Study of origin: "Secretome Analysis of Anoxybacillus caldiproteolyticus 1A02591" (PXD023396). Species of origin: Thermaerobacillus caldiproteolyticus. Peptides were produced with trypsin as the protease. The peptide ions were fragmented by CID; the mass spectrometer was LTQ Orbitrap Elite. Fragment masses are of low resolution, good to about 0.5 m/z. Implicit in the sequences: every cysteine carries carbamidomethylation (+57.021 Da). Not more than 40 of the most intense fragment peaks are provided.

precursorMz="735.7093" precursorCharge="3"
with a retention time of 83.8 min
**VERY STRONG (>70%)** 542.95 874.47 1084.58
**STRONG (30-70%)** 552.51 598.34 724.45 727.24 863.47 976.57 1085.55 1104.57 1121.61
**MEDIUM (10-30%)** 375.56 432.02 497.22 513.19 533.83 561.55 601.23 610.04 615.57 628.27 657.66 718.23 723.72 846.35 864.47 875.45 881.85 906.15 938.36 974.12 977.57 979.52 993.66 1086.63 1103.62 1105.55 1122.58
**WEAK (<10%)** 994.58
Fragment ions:
513.19,y4
628.27,y5
727.24,y6
874.47,y7
1084.58,y9
542.95,y9^2+
881.85,y15^2+
938.36,y16^2+
993.66,b9
1121.61,b10
561.55,b10^2+
610.04,b11^2+
533.83,y9-H2O^2+
863.47,b8-NH3
1103.62,b10-H2O
552.51,b10-H2O^2+
497.22,b9^2+ or b5-H2O
864.47,b8-NH3 isotope
875.45,y7 isotope
994.58,b9 isotope
1085.55,y9 isotope
1122.58,b10 isotope
Candidate: QMALAHDIIQPIFVDNDHK
Probability correct: 0.99
Alternatives: n/a
Modified residues: none
Formula: C98H153N27O29S
Theoretical neutral mass: 2204.1048 Da
Intensity explained: 65%
Source protein: Thiol-disulfide isomerase/thioredoxin (HNR31_002183, A0A7W0BZA5)
Position in protein: 83-101
Observed mass: 2204.106 Da